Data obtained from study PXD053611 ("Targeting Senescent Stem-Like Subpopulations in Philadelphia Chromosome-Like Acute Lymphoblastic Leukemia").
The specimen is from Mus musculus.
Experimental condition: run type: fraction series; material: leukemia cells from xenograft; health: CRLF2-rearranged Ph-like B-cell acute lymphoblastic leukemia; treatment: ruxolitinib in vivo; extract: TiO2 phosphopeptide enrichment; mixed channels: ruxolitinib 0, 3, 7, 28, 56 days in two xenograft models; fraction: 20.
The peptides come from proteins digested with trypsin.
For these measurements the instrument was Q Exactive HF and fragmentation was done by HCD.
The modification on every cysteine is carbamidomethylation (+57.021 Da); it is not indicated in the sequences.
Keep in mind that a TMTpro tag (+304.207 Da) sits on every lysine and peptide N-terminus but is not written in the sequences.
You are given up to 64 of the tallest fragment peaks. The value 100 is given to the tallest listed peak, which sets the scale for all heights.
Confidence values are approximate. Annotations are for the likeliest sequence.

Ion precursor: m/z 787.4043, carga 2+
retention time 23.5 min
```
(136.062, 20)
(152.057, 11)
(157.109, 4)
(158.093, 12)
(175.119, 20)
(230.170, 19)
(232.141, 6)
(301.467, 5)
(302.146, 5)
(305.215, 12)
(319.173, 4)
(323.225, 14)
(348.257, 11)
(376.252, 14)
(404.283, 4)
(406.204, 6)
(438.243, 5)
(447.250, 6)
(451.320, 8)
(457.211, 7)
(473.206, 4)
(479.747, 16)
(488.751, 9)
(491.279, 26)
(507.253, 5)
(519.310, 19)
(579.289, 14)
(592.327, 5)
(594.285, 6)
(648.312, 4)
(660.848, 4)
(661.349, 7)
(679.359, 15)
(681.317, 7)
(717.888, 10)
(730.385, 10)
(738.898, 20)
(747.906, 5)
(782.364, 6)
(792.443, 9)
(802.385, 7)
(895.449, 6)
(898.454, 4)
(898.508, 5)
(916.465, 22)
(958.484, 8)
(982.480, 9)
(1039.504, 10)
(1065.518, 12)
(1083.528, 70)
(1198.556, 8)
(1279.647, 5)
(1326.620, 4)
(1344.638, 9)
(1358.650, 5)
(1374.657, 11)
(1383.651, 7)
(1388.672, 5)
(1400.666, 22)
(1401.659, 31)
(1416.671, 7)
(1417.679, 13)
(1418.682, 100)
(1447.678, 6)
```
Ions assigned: y1 +R (175.119), y2 +G (232.141), y3 +S (319.173), y4 +S (406.204), y5 +T (507.253), y6 +S (594.285), y7 +S (681.317), y8 +T (782.364), y9 +L (895.449), y10 +S (982.480), y11 +T (1083.528), y12 +D (1198.556), b1 +A (376.252), b2 +D (491.279), b3 +T (592.327), b4 +S (679.359), b5 +L (792.443), y1-H2O (157.109), y1-NH3 (158.093), y3-NH3 (302.146), y11-H2O (1065.518), b4-H2O (661.349), a1 (348.257), cleaved tag (305.215)
Best match: ADTSLTSSTSSGR
Estimated confidence: 0.99
Calculated mass: 1572.7916 Da | Error: +1.6 ppm | Share of listed intensity explained: 36% | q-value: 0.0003 | Protein: Synaptopodin-2 (Synpo2, Q91YE8) | Residues: 244-256 | Taxon: Mus musculus